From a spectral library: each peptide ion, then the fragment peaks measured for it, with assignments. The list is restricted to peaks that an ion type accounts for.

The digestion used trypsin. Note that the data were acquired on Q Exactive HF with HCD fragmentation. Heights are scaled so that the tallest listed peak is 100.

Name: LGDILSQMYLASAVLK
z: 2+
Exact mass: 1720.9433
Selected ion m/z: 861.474
M/Z          Height       assignment
======================================
101.071      15           imm Q
129.102      23           y_1-H2O
130.086      8            y_1-NH3
136.075      27           imm Y
143.117      20           a_2
147.112      20           y_1
159.075      8            internal AS
171.112      14           b_2
173.127      7            internal LS-CO
183.112      7            internal LS-H2O
185.128      7            internal LA
198.086      6            internal SQ-H2O
199.179      18           internal IL-CO
201.122      28           internal LS
216.096      9            internal SQ
227.174      18           internal IL
229.115      11           internal DI
258.143      12           a_3
260.196      15           y_2
284.194      7            internal AVL
286.138      100          b_3
311.169      10           internal LSQ-H2O
329.180      9            internal LSQ
359.264      8            y_3
371.227      43           a_4
399.222      28           b_4
430.300      6            y_4
442.264      6            internal ILSQ
517.330      14           y_5
588.371      12           y_6
701.454      13           y_7
864.517      18           y_8
995.557      12           y_9
1123.605     9            y_10
1210.642     39           y_11
1323.725     18           y_12
END
Estimated probability: 0.99

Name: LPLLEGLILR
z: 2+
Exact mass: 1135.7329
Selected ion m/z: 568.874
M/Z          Height       assignment
======================================
102.055      5            imm E
143.117      7            internal GL-CO
158.092      4            y_1-NH3
171.112      4            internal GL
175.119      32           y_1
183.149      98           a_2
199.180      13           internal LL-CO
211.144      100          b_2
215.138      3            internal LE-CO
227.175      8            internal LL
243.133      6            internal LE
271.177      5            y_2-NH3
284.198      2            internal GLI
288.203      7            y_2
300.155      6            internal LEG
324.228      28           b_3
401.285      7            y_3
409.320      5            a_4
413.237      4            internal LLEG
437.310      4            b_4
453.268      6            internal PLLE
512.331      34           y_9^2
514.371      4            y_4
571.391      47           y_5
623.375      4            b_6
682.429      5            y_6-H2O
700.434      61           y_6
813.517      89           y_7
926.602      60           y_8
1023.655     20           y_9
END
Estimated probability: 0.99

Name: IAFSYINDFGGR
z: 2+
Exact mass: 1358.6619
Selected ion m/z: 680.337
M/Z          Height       assignment
======================================
120.080      100          imm F
136.075      77           imm Y
157.133      30           a_2
158.092      9            y_1-NH3
175.118      33           y_1
185.128      33           b_2
232.139      15           y_2
436.229      20           y_4
665.295      17           y_6
778.381      19           y_7
941.435      13           y_8
1028.472     19           y_9
1175.537     13           y_10
END
Estimated probability: 0.99

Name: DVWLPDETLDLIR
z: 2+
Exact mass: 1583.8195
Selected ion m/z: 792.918
M/Z          Height       assignment
======================================
159.091      100          imm W
175.118      8            y_1
183.149      1            internal LP-CO
185.092      1            internal PD-CO
187.107      11           a_2
211.143      1            internal LP
213.086      3            internal PD
215.102      11           b_2
272.175      8            internal WL-CO
288.202      1            y_2
300.170      2            internal WL
342.128      2            internal PDE
383.170      1            b_3-H2O
401.181      20           b_3
401.286      8            y_3
443.176      1            internal PDET
514.264      3            b_4
516.313      2            y_4
536.286      6            y_9^2
629.396      1            y_5
671.286      2            internal PDETLD
730.443      3            y_6
859.485      8            y_7
974.512      4            y_8
1054.545     1            y_9-NH3
1071.565     56           y_9
1184.649     6            y_10
1370.735     1            y_11
END
Estimated probability: 0.99